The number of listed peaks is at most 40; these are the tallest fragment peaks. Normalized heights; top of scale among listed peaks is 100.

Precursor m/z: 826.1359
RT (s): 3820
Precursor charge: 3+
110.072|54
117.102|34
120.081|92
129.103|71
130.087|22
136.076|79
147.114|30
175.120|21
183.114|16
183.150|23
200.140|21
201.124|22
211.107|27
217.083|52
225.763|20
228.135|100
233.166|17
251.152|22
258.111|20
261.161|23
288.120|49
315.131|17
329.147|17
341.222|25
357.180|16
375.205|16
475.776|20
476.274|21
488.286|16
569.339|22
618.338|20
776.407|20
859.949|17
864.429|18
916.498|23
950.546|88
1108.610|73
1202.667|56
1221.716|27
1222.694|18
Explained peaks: imm(H) 110.072; imm(F) 120.081; y1-H2O 129.103; y1-NH3 130.087; y1 147.114; int(IS-H2O) 183.114; a2 200.140; int(IS) 201.124; b2-NH3 211.107; b2 228.135; int(IF-CO) 233.166; int(QE) 258.111; int(IF) 261.161; int(EAN) 315.131; int(QEA) 329.147; int(NII) 341.222; b3 357.180; int(FLN) 375.205; y9²⁺ 475.776; y9²⁺ isotope 476.274; int(NIIF) 488.286; y5 569.339; int(PQGVHV) 618.338; y9 950.546; y11 1108.610; y12 1221.716
Proposed peptides:
1. VQEANIIFLNLISAPQGVHVVSK | 90%
Elemental formula: C113H186N30O32 | Precursor error: +0.4 ppm | Backbone bonds with an ion: 7 of 22 | Measured neutral mass: 2475.386 Da | Order taken from the database: V1-Q2, A4-L11, S13-A14, P15-V18, H19-S22

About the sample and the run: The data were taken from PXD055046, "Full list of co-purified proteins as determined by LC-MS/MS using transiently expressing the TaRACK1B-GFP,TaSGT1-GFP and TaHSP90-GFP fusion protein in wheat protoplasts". Source species: Triticum aestivum. Recorded for this sample: material: protoplasts; genotype: transient expression of TaSGT1-GFP; treatment: bait TaSGT1-GFP; time: 16 h after transfection; extract: immunoprecipitation eluate. Proteolytic enzyme: trypsin. Ion dissociation was performed by HCD.